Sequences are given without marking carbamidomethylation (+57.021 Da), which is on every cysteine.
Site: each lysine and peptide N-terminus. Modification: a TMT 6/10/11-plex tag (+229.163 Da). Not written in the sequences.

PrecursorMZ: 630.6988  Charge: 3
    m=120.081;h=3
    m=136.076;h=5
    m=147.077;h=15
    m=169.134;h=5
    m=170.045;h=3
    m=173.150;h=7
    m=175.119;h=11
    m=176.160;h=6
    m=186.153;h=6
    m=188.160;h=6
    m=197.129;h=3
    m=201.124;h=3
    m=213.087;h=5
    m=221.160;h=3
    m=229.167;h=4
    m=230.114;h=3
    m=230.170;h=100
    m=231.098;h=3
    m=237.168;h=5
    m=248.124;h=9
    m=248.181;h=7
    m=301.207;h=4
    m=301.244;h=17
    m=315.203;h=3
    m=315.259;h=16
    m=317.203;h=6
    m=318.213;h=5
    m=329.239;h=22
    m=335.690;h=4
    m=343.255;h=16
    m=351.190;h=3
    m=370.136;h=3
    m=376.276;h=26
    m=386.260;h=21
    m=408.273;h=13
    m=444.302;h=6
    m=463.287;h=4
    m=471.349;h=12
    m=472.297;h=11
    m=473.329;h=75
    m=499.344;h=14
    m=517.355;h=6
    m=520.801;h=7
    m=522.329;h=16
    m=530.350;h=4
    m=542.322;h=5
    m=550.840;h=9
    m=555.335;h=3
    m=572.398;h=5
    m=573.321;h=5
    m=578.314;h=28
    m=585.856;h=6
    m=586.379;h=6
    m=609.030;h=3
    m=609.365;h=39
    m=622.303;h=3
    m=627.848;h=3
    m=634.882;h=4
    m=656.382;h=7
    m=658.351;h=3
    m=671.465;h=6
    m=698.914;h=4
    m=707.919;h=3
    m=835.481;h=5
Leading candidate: IEM[Oxidation]TLRDDVVPK [near certain, 99%]
Calculated mass: 1889.0698 Da
Precursor error: +2.5 ppm
Matched intensity: 49%
Source protein: Peptidyl-prolyl cis-trans isomerase (EMIHUDRAFT_369290, R1EAT3)
Protein's organism: Emiliania huxleyi
Observed mass: 1889.075 Da
Fragment matches:
376.276 y1
473.329 y2
237.168 y2²⁺
572.398 y3
671.465 y4
585.856 y8²⁺
343.255 b1
472.297 b2
520.801 y7-NH3²⁺
555.335 b3-CH4SO
656.382 b4-CH4SO
315.259 a1
444.302 a2
609.365 prec-CH4SO³⁺
230.170 intact tag

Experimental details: Biological source: Emiliania huxleyi. Quantitative TMT proteomics of whole-cell Emiliania huxleyi proteome over a 24 hour light/dark cycle, and comparing calcifying C-cells with non-calcifying N-cells. The design samples time points across the diel cycle. Protease used: trypsin. Which instrument and fragmentation? Q Exactive HF and HCD.